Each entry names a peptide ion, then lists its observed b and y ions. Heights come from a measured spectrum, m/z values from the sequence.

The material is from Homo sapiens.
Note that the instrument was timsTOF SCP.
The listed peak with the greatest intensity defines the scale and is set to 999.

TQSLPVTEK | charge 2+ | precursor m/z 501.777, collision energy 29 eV
ion at 230.114, 259 [b2]
ion at 276.155, 100 [y2]
ion at 317.146, 267 [b3]
ion at 377.203, 301 [y3]
ion at 430.230, 293 [b4]
ion at 476.271, 312 [y4]
ion at 527.282, 53 [b5]
ion at 573.324, 999 [y5]
ion at 686.408, 143 [y6]
ion at 773.440, 354 [y7]

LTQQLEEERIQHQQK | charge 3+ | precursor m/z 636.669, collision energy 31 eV
ion at 215.139, 376 [b2]
ion at 275.171, 336 [y2]
ion at 343.198, 292 [b3]
ion at 403.230, 500 [y3]
ion at 471.256, 340 [b4]
ion at 540.289, 455 [y4]
ion at 584.340, 239 [b5]
ion at 598.313, 376 [y9^2+]
ion at 662.834, 385 [y10^2+]
ion at 668.347, 508 [y5]
ion at 719.376, 787 [y11^2+]
ion at 781.432, 199 [y6]
ion at 783.405, 888 [y12^2+]
ion at 817.418, 592 [b13^2+]
ion at 847.434, 937 [y13^2+]
ion at 881.448, 667 [b14^2+]
ion at 897.958, 999 [y14^2+]
ion at 937.533, 429 [y7]

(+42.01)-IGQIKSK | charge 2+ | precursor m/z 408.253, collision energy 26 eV
ion at 213.123, 153 [b2]
ion at 341.182, 269 [b3]
ion at 362.240, 555 [y3]
ion at 454.266, 118 [b4]
ion at 475.324, 730 [y4]
ion at 603.382, 999 [y5]
ion at 669.393, 56 [b6]

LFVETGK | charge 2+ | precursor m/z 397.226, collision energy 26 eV
ion at 204.134, 461 [y2]
ion at 305.182, 670 [y3]
ion at 360.228, 201 [b3]
ion at 434.225, 779 [y4]
ion at 489.271, 345 [b4]
ion at 533.293, 999 [y5]
ion at 680.361, 738 [y6]

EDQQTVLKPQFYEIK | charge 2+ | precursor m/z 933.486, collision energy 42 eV
ion at 389.239, 716 [y3]
ion at 501.194, 567 [b4]
ion at 552.303, 537 [y4]
ion at 602.242, 775 [b5]
ion at 701.310, 671 [b6]
ion at 814.394, 999 [b7]
ion at 924.483, 507 [y7]
ion at 1052.578, 581 [y8]

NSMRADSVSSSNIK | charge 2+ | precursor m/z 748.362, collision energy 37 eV
ion at 374.240, 450 [y3]
ion at 489.224, 606 [b4]
ion at 548.304, 74 [y5]
ion at 635.336, 475 [y6]
ion at 675.288, 475 [b6]
ion at 734.404, 999 [y7]
ion at 821.436, 360 [y8]
ion at 861.388, 532 [b8]
ion at 936.463, 811 [y9]
ion at 1007.500, 647 [y10]
ion at 1122.484, 180 [b11]

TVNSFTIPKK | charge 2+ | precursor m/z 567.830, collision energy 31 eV
ion at 275.208, 462 [y2]
ion at 315.166, 538 [b3]
ion at 372.261, 999 [y3]
ion at 485.345, 734 [y4]
ion at 549.267, 575 [b5]
ion at 586.392, 409 [y5]
ion at 733.461, 954 [y6]
ion at 820.493, 553 [y7]
ion at 934.536, 976 [y8]

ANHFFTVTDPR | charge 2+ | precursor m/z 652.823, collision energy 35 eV
ion at 272.172, 999 [y2]
ion at 323.146, 653 [b3]
ion at 387.199, 247 [y3]
ion at 470.215, 483 [b4]
ion at 488.246, 511 [y4]
ion at 587.315, 719 [y5]
ion at 617.283, 582 [b5]
ion at 688.362, 779 [y6]
ion at 718.331, 395 [b6]
ion at 835.431, 631 [y7]
ion at 918.447, 236 [b8]
ion at 982.499, 220 [y8]
ion at 1033.474, 335 [b9]

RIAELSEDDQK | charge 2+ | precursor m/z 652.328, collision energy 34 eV
ion at 275.171, 383 [y2]
ion at 390.198, 444 [y3]
ion at 470.272, 560 [b4]
ion at 505.225, 250 [y4]
ion at 583.356, 999 [b5]
ion at 670.388, 350 [b6]
ion at 721.300, 250 [y6]
ion at 799.431, 377 [b7]
ion at 914.458, 611 [b8]
ion at 1029.485, 205 [b9]